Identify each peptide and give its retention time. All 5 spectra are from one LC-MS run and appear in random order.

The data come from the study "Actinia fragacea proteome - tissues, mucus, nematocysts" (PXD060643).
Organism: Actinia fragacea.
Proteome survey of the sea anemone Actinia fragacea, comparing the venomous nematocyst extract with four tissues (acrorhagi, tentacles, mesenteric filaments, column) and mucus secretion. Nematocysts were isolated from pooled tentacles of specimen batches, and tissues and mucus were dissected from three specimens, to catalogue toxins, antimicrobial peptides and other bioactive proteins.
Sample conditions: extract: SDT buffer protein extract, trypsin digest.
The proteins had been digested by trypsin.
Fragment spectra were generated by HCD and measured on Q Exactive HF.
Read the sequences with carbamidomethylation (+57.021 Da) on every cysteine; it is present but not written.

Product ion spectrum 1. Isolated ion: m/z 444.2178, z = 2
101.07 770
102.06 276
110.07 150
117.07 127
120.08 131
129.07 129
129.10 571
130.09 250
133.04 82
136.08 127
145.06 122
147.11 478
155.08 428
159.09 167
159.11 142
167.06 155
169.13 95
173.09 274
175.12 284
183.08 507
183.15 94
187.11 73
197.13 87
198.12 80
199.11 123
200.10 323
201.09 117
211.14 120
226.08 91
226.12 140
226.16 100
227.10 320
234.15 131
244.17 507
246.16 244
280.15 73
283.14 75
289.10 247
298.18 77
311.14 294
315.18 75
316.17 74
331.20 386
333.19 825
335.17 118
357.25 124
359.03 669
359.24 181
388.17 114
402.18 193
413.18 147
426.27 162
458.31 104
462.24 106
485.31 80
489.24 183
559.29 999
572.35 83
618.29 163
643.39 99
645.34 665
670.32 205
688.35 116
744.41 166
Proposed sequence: EAQPEWK, probability 0.99
Annotated peaks:
- 101.07: immonium Q
- 102.06: a1
- 129.10: y1-H2O
- 130.09: y1-NH3
- 147.11: y1
- 159.09: immonium W
- 173.09: a2
- 183.08: b2-H2O
- 201.09: b2
- 280.15: y4²⁺
- 311.14: b3-H2O
- 315.18: y2-H2O
- 316.17: y2-NH3
- 333.19: y2
- 335.17: y5-H2O²⁺
- 413.18: int. PEW
- 462.24: y3
- 559.29: y4
- 670.32: y5-NH3
Apparently also in the isolation window: GSVCQLPK (2+), giving b2 145.06, y2 244.17, y3 357.25, y4 485.31, y5 645.34, y6 744.41
Retention time: 16.4 min

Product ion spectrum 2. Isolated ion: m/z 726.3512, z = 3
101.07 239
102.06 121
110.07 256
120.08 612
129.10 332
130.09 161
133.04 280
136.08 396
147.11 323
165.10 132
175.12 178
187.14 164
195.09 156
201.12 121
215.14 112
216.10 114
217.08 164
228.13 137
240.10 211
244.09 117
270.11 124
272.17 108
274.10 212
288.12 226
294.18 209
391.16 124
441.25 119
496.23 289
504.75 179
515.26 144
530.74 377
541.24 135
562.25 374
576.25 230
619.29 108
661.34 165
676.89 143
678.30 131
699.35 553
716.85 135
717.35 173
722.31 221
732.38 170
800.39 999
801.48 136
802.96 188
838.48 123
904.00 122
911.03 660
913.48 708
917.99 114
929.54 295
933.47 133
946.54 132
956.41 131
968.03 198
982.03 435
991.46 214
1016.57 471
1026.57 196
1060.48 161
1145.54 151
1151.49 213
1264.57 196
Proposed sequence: IGPQHQAGSDCLLTGNSFFK, probability 0.90
Annotated peaks:
- 101.07: immonium Q
- 110.07: immonium H
- 120.08: immonium F
- 129.10: y1-H2O
- 130.09: y1-NH3
- 133.04: immonium C(cam)
- 147.11: y1
- 216.10: int. AGS
- 294.18: y2
- 441.25: y3
- 496.23: b10²⁺
- 576.25: b11²⁺
- 619.29: int. PQHQAG
- 661.34: b6
- 699.35: y6
- 732.38: b7
- 800.39: y7
- 913.48: y8
- 991.46: b10
- 1026.57: y9
- 1151.49: b11
- 1264.57: b12
Retention time: 50.1 min

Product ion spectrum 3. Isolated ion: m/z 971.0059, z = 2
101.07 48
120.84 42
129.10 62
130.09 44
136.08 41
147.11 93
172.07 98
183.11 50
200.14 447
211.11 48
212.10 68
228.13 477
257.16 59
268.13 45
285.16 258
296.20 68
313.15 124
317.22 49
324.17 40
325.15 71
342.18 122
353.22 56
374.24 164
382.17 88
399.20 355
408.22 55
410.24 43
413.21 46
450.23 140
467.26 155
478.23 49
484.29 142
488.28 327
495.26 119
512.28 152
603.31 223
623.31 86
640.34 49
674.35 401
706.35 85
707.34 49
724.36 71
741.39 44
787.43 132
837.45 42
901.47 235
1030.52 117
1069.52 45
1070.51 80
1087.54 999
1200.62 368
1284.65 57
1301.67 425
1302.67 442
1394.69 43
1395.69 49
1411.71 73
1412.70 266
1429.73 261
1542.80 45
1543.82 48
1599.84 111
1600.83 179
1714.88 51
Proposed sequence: NLNGLQTLGENIADNGGIK, probability 0.99
Annotated peaks:
- 101.07: immonium Q
- 129.10: y1-H2O
- 130.09: y1-NH3
- 147.11: y1
- 172.07: int. NG
- 200.14: a2
- 211.11: b2-NH3
- 228.13: b2
- 285.16: int. LNG
- 317.22: y3
- 324.17: b3-H2O
- 325.15: b3-NH3
- 342.18: b3
- 374.24: y4
- 382.17: b4-NH3
- 399.20: b4
- 413.21: int. NGLQ
- 484.29: a5
- 488.28: y5
- 495.26: b5-NH3
- 512.28: b5
- 603.31: y6
- 623.31: b6-NH3
- 640.34: b6
- 674.35: y7
- 724.36: b7-NH3
- 741.39: b7
- 787.43: y8
- 837.45: b8-NH3
- 901.47: y9
- 1030.52: y10
- 1069.52: y11-H2O
- 1070.51: y11-NH3
- 1087.54: y11
- 1200.62: y12
- 1284.65: y13-NH3
- 1301.67: y13
- 1302.67: y13+i
- 1411.71: y14-H2O
- 1412.70: y14-NH3
- 1429.73: y14
- 1542.80: y15
- 1543.82: y15+i
- 1599.84: y16
- 1600.83: y16+i
Retention time: 61.3 min

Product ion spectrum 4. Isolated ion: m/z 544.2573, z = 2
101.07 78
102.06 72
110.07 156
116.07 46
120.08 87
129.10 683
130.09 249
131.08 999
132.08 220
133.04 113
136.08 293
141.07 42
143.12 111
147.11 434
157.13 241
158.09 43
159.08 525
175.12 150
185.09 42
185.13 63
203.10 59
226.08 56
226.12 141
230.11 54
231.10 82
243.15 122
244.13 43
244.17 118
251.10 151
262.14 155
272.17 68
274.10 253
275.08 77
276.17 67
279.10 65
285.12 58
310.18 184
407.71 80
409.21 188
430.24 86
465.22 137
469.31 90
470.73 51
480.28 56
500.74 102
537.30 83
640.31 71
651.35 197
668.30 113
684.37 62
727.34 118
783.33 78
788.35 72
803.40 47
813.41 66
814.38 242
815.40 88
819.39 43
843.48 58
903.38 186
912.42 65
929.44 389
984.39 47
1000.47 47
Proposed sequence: SADYNKFDK, probability 0.99
Annotated peaks:
- 120.08: immonium F
- 129.10: y1-H2O
- 130.09: y1-NH3
- 131.08: a2
- 136.08: immonium Y
- 141.07: b2-H2O
- 147.11: y1
- 159.08: b2
- 243.15: int. NK
- 244.13: y2-H2O
- 251.10: int. DY-CO
- 262.14: y2
- 274.10: b3
- 276.17: int. KF
- 279.10: int. DY
- 407.71: y6²⁺
- 409.21: y3
- 465.22: y7²⁺
- 500.74: y8²⁺
- 537.30: y4
- 651.35: y5
- 912.42: y7-NH3
- 929.44: y7
- 1000.47: y8
Retention time: 12.8 min

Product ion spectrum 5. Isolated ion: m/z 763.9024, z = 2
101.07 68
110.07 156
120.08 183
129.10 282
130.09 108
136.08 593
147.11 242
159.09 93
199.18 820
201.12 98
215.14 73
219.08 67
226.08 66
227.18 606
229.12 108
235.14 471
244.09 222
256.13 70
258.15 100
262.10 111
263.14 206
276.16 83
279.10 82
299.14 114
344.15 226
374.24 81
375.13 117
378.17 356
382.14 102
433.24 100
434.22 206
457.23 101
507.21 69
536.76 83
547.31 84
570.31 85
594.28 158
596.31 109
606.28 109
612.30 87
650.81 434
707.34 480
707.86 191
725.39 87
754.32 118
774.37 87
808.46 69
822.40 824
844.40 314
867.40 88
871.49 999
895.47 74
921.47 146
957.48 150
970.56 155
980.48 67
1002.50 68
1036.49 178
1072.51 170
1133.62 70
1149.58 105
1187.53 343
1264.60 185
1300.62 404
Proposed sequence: ILLDDLHCIGTEK, probability 0.99
Annotated peaks:
- 110.07: immonium H
- 129.10: y1-H2O
- 130.09: y1-NH3
- 147.11: y1
- 199.18: a2
- 227.18: b2
- 258.15: y2-H2O
- 276.16: y2
- 344.15: int. LDD
- 434.22: y4
- 457.23: int. LLDD
- 536.76: y9²⁺
- 547.31: y5
- 570.31: b5
- 594.28: y10²⁺
- 650.81: y11²⁺
- 707.34: y6
- 844.40: y7
- 957.48: y8
- 980.48: b8
- 1072.51: y9
- 1187.53: y10
- 1300.62: y11
Retention time: 48.6 min